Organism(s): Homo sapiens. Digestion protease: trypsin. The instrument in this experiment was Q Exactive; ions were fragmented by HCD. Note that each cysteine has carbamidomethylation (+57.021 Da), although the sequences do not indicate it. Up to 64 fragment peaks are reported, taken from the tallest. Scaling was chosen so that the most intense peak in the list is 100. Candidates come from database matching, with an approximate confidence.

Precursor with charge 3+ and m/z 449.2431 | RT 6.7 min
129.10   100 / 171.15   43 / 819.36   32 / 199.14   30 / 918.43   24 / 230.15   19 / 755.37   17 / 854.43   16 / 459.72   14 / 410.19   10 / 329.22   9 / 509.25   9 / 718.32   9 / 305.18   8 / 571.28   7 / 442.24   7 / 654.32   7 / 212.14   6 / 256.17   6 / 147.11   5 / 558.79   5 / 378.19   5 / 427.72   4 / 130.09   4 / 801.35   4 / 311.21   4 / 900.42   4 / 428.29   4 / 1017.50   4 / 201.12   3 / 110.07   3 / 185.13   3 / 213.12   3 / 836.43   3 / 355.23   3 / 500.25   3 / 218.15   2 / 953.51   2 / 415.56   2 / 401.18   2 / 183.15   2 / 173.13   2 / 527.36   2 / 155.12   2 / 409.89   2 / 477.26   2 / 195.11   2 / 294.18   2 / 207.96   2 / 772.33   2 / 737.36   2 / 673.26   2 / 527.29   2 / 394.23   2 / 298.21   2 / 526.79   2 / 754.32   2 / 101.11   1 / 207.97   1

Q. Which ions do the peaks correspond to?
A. 147.11 y1 +K | 218.15 y2 +A | 305.18 y3 +S | 442.24 y4 +H | 571.28 y5 +E | 718.32 y6 +M[Oxidation] | 819.36 y7 +T | 410.19 y7 2+ | 918.43 y8 +V | 459.72 y8 2+ | 1017.50 y9 +V | 509.25 y9 2+ | 558.79 y10 2+ +V | 415.56 y11 3+ +K | 230.15 b2 +TK | 329.22 b3 +V | 428.29 b4 +V | 527.36 b5 +V | 129.10 y1-H2O | 130.09 y1-NH3 | 201.12 y2-NH3 | 654.32 y6-CH4SO | 755.37 y7-CH4SO | 801.35 y7-H2O | 378.19 y7-CH4SO 2+ | 401.18 y7-H2O 2+ | 854.43 y8-CH4SO | 900.42 y8-H2O | 427.72 y8-CH4SO 2+ | 953.51 y9-CH4SO | 477.26 y9-CH4SO 2+ | 500.25 y9-H2O 2+ | 526.79 y10-CH4SO 2+ | 212.14 b2-H2O | 213.12 b2-NH3 | 311.21 b3-H2O | 171.15 VV-CO internal | 199.14 VV internal | 298.21 VVV internal | 101.11 imm. K | 110.07 imm. H | 527.29 y10-CH4SO 2+ M+1

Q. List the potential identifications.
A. TKVVVTM[Oxidation]EHSAK, very high